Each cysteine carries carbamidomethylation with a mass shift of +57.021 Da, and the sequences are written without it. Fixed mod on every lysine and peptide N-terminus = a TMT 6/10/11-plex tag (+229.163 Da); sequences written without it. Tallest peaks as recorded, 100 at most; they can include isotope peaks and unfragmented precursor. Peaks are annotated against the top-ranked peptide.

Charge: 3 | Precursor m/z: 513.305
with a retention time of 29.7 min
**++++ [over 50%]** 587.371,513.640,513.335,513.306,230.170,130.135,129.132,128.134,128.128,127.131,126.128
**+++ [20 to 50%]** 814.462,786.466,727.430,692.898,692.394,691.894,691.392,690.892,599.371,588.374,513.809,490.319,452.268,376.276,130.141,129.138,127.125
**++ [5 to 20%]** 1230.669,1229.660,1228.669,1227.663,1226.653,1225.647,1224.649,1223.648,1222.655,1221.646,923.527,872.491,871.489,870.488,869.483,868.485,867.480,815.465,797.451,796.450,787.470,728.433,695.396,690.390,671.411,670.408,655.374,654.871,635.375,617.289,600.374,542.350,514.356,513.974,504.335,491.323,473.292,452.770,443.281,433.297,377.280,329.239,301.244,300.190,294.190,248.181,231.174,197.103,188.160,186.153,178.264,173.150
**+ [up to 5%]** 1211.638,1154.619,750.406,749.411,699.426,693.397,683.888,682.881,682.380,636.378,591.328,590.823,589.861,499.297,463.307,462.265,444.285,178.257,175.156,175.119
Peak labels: y1 +K at 376.276; y2 +G at 433.297; y3 +A at 504.335; y4 +M at 635.375; y5 +D at 750.406; b4++ at 452.268; prec+++ at 513.306; intact tag at 230.170; tag reporter at 126.128; tag reporter at 127.125; tag reporter at 127.131; tag reporter at 128.128; tag reporter at 128.134; tag reporter at 129.132; tag reporter at 129.138; tag reporter at 130.135; tag reporter at 130.141; intact tag isotope at 231.174; y1 isotope at 377.280; b4++ isotope at 452.770; prec+++ isotope at 513.640; prec+++ 2nd isotope at 513.974; y4 isotope at 636.378
Interpretation: SNKDMAGK [90%]
Theoretical neutral mass: 1536.8902 Da; Share of listed intensity explained: 49%; Order not fixed by the main ion series: S1-K3
Likely co-fragmented peptide: VNVGAGSHPNK, charge 3, m/z 513.30; its peaks: b2 at 443.281; y2 at 490.319; b3 at 542.350; y3 at 587.371; b4 at 599.371; b5 at 670.408; b6 at 727.430; b7 at 814.462; y6 at 868.485

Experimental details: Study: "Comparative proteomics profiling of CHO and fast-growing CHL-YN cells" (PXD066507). The biological material was derived from Cricetulus griseus. Experimental condition: tmt channels: CHO-K1-IgG cells, CHL-YN-IgG cells, lung tissue (triplicates); fraction: 12. The digesting enzyme was trypsin. Instrument = Orbitrap Fusion Lumos; fragmentation = HCD.